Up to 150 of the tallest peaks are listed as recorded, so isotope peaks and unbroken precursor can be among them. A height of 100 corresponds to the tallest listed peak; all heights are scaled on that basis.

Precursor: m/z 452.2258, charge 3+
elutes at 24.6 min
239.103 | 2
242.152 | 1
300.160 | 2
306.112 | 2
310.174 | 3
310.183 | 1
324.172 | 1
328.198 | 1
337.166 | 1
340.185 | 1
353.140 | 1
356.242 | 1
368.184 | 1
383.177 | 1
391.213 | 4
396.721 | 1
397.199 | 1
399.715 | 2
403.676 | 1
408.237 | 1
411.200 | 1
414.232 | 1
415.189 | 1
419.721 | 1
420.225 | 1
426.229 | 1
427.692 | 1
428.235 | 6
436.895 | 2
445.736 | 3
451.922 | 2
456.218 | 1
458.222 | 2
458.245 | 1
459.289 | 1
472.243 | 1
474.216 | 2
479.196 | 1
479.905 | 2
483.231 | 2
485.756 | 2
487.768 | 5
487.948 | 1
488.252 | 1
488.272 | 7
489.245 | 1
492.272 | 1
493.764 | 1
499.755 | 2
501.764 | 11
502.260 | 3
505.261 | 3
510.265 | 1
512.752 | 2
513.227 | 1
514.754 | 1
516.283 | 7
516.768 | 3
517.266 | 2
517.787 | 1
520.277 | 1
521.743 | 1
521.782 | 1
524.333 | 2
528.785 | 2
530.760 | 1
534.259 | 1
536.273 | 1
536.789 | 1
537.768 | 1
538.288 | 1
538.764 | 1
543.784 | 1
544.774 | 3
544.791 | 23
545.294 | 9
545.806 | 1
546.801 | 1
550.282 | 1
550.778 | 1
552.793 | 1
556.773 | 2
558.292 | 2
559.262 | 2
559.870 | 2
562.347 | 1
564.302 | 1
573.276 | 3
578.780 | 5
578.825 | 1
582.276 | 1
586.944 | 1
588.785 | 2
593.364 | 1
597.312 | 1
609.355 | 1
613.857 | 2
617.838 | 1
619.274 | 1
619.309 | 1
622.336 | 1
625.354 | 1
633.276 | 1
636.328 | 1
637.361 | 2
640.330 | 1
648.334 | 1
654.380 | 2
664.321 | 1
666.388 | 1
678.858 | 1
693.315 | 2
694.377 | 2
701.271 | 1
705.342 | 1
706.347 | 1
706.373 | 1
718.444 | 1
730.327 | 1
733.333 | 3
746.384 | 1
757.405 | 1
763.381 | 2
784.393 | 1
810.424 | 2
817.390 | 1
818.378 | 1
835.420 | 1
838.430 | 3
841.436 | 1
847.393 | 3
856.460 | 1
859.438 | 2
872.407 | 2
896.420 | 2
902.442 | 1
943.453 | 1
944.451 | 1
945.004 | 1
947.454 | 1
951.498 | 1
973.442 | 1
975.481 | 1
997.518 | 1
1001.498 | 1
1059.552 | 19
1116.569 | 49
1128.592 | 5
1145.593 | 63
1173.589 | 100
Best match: VARGGGRGSGFGGGY [firm, 99%]
Matched intensity: 55%; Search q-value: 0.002; Protein's organism: Homo sapiens; Order not shown by the fragments: V1-R7, G8-S9
Peaks accounted for:
mz,ion
1173.589,b14
1145.593,a14
1116.569,b13
1059.552,b12
501.764,b11^2+
428.235,b10^2+
578.780,b14-NH3^2+
391.213,b9-NH3^2+
838.430,b10-NH3
654.380,b7
637.361,b7-NH3
694.377,b8-NH3
239.103,y2
399.715,b9^2+
310.183,b3-NH3
420.225,b10-NH3^2+ 13C
419.721,b10-NH3^2+
550.282,b13-NH3^2+

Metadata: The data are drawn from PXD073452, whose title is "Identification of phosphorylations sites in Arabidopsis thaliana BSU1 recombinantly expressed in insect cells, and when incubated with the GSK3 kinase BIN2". The sample comes from Arabidopsis thaliana. Peptides were generated by digestion with chymotrypsin.